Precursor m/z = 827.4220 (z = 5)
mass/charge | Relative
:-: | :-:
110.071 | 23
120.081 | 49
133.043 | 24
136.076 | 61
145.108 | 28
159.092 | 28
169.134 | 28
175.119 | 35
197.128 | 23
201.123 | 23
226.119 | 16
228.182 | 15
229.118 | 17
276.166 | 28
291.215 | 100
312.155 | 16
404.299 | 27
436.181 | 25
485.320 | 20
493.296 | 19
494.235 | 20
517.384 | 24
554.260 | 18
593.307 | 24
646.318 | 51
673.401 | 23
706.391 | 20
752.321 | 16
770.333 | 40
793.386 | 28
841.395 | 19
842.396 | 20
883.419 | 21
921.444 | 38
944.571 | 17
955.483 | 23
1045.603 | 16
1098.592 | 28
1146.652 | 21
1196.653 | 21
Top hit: (+144.10)-MFMSELSGNVIDIC(+57.02)PVGALTSK(+144.10)PYAFTARPWETR
ID confidence: 60%
Could also be: another sequence or form, probability 40%
Marked peaks: imm F 120.08, imm C(cam) 133.04, imm Y 136.08, tag ion 145.11, imm W 159.09, y1 175.12, y2 276.17, b3 554.26, b5-H2O 752.32, b5 770.33, b6 883.42, y18²⁺ 1098.59, y20²⁺ 1196.65

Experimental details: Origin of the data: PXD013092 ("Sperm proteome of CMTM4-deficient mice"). This one is from Mus musculus. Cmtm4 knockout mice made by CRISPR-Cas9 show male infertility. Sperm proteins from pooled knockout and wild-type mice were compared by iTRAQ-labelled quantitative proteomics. Experimental condition: material: sperm; itraq mix: Cmtm4 knockout and wild type. The proteins had been digested by trypsin. Acquired on Q Exactive.